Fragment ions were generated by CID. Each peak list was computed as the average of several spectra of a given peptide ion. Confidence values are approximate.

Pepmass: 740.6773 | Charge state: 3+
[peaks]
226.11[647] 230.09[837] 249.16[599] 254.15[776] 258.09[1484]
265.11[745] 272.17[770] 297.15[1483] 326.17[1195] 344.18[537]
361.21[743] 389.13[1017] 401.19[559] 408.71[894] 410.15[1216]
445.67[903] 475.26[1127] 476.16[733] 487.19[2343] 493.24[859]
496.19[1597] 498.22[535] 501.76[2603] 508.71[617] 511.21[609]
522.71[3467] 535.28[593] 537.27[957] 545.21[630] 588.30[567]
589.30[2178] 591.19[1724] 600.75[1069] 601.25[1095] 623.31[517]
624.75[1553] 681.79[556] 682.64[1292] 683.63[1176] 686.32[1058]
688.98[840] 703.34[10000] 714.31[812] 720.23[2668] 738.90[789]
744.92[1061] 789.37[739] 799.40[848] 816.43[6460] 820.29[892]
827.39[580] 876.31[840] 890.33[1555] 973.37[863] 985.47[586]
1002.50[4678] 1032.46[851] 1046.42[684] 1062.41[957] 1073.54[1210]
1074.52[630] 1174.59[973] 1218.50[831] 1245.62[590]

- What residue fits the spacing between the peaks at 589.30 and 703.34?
  The interval measures 114.04 and matches asparagine (N), residue mass 114.04.

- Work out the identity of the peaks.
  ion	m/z
internal PC(+57.02)-CO	230.09
b3	254.15
internal PC(+57.02)	258.09
y3	361.21
internal PC(+57.02)M	389.13
internal EVAT	401.19
y7^2	408.71
y4	475.26
internal PC(+57.02)MS	476.16
y8-NH3^2	493.24
y8^2	501.76
y9^2	537.27
b5	545.21
y5	589.30
internal PC(+57.02)MSD	591.19
y11^2	623.31
y6-NH3	686.32
y6	703.34
internal PC(+57.02)MSDE	720.23
y7-NH3	799.40
y7	816.43
b8	876.31
y8-NH3	985.47
y8	1002.50
y18^2	1032.46
b10	1046.42
y9	1073.54
y10	1174.59
b12	1218.50
y11	1245.62

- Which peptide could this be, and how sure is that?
  GVPC(+57.02)MSDEVATAWLNNNSVR (99%)

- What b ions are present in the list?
  b3, b5, b8, b10 and b12.